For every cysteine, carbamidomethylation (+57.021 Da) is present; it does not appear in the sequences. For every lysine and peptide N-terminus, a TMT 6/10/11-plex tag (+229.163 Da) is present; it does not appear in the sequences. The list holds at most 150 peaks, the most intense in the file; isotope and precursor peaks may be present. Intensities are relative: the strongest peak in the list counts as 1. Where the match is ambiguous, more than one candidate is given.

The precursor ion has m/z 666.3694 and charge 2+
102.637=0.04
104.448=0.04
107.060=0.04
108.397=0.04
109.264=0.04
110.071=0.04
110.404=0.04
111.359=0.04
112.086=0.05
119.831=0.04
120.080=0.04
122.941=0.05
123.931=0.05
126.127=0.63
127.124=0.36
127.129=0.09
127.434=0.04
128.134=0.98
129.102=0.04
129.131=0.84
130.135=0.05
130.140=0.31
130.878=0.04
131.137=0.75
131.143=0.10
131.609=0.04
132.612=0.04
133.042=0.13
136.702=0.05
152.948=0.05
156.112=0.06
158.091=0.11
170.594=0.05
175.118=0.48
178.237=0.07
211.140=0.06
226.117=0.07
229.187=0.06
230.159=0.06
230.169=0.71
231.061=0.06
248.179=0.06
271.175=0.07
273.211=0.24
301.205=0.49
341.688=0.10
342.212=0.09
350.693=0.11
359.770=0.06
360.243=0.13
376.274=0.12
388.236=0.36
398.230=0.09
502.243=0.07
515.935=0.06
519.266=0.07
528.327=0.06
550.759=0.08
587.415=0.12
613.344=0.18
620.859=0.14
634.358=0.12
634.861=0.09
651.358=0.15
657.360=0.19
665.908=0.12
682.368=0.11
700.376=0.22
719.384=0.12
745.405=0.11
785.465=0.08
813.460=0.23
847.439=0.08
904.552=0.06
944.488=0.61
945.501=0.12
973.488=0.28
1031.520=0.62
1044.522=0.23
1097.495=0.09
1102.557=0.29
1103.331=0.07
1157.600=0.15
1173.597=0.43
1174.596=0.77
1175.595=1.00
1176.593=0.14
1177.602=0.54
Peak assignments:
175.118 → y1+
519.266 → y4+
719.384 → y6+
847.439 → y7+
944.488 → y8+
1031.520 → y9+
301.205 → b1+
388.236 → b2+
613.344 → b4+
700.376 → b5+
813.460 → b6+
973.488 → b7+
1044.522 → b8+
1157.600 → b9+
158.091 → y1-NH3+
271.175 → y2-NH3+
342.212 → y3-NH3+
502.243 → y4-NH3+
682.368 → b5-H2O+
273.211 → a1+
360.243 → a2+
785.465 → a6+
945.501 → a7+
657.360 → prec-H2O++
226.117 → int PQ
112.086 → Imm-R-NH3
133.042 → Imm-C(cam)
230.169 → cleaved tag
126.127 → reporter ion
127.124 → reporter ion
127.129 → reporter ion
128.134 → reporter ion
129.131 → reporter ion
130.135 → reporter ion
130.140 → reporter ion
131.137 → reporter ion
131.143 → reporter ion
Likeliest peptide: ASPQSLCALR, confident
Molecular formula: C53[13C]4H99N16[15N]O17S
Explained intensity: 63%
Bonds covered: 9 of 9
Residues the ladder does not order: none

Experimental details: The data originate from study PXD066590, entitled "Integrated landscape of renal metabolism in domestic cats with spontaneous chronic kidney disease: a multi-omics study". This sample is of Felis catus origin. Cleaved with trypsin. The spectra were recorded on Orbitrap Fusion Lumos.